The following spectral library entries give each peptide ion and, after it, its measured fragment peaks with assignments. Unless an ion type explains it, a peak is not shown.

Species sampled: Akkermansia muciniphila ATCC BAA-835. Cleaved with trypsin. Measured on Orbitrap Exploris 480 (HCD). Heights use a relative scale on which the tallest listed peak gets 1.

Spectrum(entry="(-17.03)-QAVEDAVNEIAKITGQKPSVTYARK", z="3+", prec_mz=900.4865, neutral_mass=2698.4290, mz_array=[102.055,129.102,136.076,229.119,245.077,254.150,282.145,316.114,344.145,411.188,461.262,508.204,525.311,526.215,597.252,617.849,638.363,668.375,696.322,724.917,806.775,839.799,881.025,894.481,921.518,945.545,994.050,1002.568,1043.592,1049.612,1052.107,1087.623,1136.621,1145.132,1200.648,1209.653,1234.699,1335.736,1364.700,1448.819], intensity_array=[0.100,0.398,0.068,0.086,0.079,0.183,0.270,0.091,0.153,0.112,0.158,0.102,0.098,0.556,0.505,0.095,0.087,0.137,0.149,0.095,0.143,0.060,0.240,0.174,1.000,0.197,0.154,0.916,0.068,0.094,0.475,0.314,0.060,0.368,0.057,0.220,0.086,0.151,0.066,0.058], ion=["E immonium","y1-H2O+","Y immonium","VE internal","ED internal","a3+","b3+","EDA internal","VED internal","b4+","y8++","b5-H2O+","y9++","b5+","b6+","y11++","y5+","y12++","b7+","y13++","y22+++","y23+++","y16++","precursor-H2O+++","y8+","y17++","y18-NH3++","y18++","y19-NH3++","y9+","y19++","y20++","y21-NH3++","y21++","y22-H2O++","y22++","y11+","y12+","b13+","y13+"])
Probability correct: 0.99